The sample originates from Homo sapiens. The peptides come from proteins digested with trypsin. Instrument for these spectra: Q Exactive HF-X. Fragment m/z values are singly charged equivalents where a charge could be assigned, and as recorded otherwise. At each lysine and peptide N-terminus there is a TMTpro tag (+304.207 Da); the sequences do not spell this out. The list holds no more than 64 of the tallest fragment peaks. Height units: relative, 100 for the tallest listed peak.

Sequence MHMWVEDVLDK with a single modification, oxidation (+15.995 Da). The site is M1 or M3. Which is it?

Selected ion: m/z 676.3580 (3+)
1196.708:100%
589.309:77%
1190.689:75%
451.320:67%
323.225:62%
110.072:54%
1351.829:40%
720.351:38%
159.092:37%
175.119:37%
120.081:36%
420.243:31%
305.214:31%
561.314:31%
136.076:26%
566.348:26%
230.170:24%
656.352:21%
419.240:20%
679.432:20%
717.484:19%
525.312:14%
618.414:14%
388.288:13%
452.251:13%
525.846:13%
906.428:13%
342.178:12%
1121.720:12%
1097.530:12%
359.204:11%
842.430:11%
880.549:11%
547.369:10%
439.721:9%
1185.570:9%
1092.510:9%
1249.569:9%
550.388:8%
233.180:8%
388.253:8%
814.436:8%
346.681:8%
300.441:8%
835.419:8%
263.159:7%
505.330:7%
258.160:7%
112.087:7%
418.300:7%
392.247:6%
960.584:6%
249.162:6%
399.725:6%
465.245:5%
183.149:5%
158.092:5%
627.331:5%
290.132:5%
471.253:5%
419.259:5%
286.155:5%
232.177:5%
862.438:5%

The site is M1, that is, M(ox)HMWVEDVLDK. M1 accounts for b1 at 452.251 and b2 at 589.309, which M3 cannot do.

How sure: 99%
Labelled peaks: y1 (451.320); y2 (566.348); y3 (679.432); b1 (452.251); b2 (589.309); b3 (720.351); b4 (906.428); b7 (1249.569); b2-64 (525.312); b2-18^2 (286.155); b3-64 (656.352); b4-64 (842.430); b7-64 (1185.570); imm H (110.072); imm W (159.092); intact tag (305.214)